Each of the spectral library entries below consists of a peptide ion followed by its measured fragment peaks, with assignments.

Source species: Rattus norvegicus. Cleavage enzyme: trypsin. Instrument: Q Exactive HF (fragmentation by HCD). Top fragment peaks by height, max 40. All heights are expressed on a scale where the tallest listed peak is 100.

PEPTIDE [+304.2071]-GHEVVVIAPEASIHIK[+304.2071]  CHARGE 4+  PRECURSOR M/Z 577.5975
120.08	11	?
136.08	9	?
159.11	7	?
171.15	7	internal-VV-CO
175.12	8	?
199.14	9	internal-VV
223.16	7	?
227.10	13	internal-PE
230.17	10	?
236.15	23	?
250.15	41	b2^2
298.14	17	internal-APE
300.67	17	?
305.21	18	whole tag
314.17	7	?
314.67	100	b3^2
350.21	22	?
351.23	9	y3^2
362.24	19	b1
364.21	64	b4^2
367.16	11	?
388.29	8	?
399.74	8	?
404.28	22	?
413.74	23	b5^2
451.32	70	y1
471.30	7	a2
499.29	32	b2
535.32	17	?
551.32	12	?
562.35	8	?
564.40	27	y2
599.86	7	y8^2
628.34	19	b3
635.31	7	internal-PEASIH
648.41	10	?
695.39	7	?
701.46	23	y3
705.43	7	?
727.41	8	b4
Chance of being right: 0.99

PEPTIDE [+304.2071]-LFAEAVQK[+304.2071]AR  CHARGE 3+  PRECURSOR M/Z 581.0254
120.08	100	Imm-F
136.08	40	?
158.09	23	y1-NH3
159.09	22	?
175.12	88	y1
230.17	47	?
233.18	19	?
304.03	13	?
305.21	61	whole tag
323.22	49	?
362.19	21	?
388.29	25	?
390.30	16	a1
418.30	43	b1
434.26	29	?
442.27	15	?
451.32	68	?
498.30	15	?
498.80	26	?
522.36	15	?
554.33	15	?
557.30	33	?
562.35	26	?
563.30	32	?
563.35	27	?
565.37	18	b2
650.33	27	?
675.44	15	?
765.45	17	b4
793.47	14	?
836.48	15	b5
999.54	23	?
1000.55	31	?
1003.56	25	?
1004.56	29	?
1005.56	34	?
1323.77	16	y9
1420.79	19	?
1428.82	23	?
1430.82	30	?
Chance of being right: 0.99